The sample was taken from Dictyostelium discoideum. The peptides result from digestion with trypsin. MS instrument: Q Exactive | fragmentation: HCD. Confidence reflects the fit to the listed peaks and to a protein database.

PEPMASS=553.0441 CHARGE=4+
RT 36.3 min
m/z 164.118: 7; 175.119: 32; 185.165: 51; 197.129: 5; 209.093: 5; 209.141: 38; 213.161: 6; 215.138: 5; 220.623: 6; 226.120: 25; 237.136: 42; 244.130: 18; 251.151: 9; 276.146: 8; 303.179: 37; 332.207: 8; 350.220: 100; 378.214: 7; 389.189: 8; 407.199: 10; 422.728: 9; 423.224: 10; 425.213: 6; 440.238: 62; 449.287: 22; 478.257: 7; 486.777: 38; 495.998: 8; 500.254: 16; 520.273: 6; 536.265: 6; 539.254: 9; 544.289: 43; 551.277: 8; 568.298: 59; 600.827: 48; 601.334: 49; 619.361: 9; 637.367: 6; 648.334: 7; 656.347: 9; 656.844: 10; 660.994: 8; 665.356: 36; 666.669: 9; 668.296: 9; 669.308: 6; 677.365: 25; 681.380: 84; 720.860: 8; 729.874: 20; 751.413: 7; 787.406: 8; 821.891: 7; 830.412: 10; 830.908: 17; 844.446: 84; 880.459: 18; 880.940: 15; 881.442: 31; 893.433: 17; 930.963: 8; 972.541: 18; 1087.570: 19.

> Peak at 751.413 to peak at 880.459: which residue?
The peaks are 129.046 apart, matching glutamate (E) with residue mass 129.043.

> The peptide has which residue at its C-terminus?
Arginine, symbol R.

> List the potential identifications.
VIHVTSNEELDKYLQHQR [0.99]

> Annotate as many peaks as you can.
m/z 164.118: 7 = unknown; 175.119: 32 = y1; 185.165: 51 = a2; 197.129: 5 = unknown; 209.093: 5 = unknown; 209.141: 38 = HV-CO internal; 213.161: 6 = b2; 215.138: 5 = unknown; 220.623: 6 = y3(2+); 226.120: 25 = unknown; 237.136: 42 = HV internal; 244.130: 18 = DK internal; 251.151: 9 = IH internal; 276.146: 8 = unknown; 303.179: 37 = y2; 332.207: 8 = b3-H2O; 350.220: 100 = b3; 378.214: 7 = unknown; 389.189: 8 = unknown; 407.199: 10 = unknown; 422.728: 9 = y6(2+); 423.224: 10 = unknown; 425.213: 6 = HVTS internal; 440.238: 62 = y3; 449.287: 22 = b4; 478.257: 7 = y7-NH3(2+); 486.777: 38 = y7(2+); 495.998: 8 = unknown; 500.254: 16 = unknown; 520.273: 6 = unknown; 536.265: 6 = unknown; 539.254: 9 = unknown; 544.289: 43 = y8(2+); 551.277: 8 = unknown; 568.298: 59 = y4; 600.827: 48 = y9(2+); 601.334: 49 = y9(2+) 13C; 619.361: 9 = b6-H2O; 637.367: 6 = b6; 648.334: 7 = unknown; 656.347: 9 = y10-H2O(2+); 656.844: 10 = y10-NH3(2+); 660.994: 8 = unknown; 665.356: 36 = y10(2+); 666.669: 9 = unknown; 668.296: 9 = unknown; 669.308: 6 = unknown; 677.365: 25 = unknown; 681.380: 84 = y5; 720.860: 8 = unknown; 729.874: 20 = y11(2+); 751.413: 7 = b7; 787.406: 8 = unknown; 821.891: 7 = y13-NH3(2+); 830.412: 10 = y13(2+); 830.908: 17 = y13(2+) 13C; 844.446: 84 = y6; 880.459: 18 = b8; 880.940: 15 = y14(2+); 881.442: 31 = y14(2+) 13C; 893.433: 17 = unknown; 930.963: 8 = unknown; 972.541: 18 = y7; 1087.570: 19 = y8.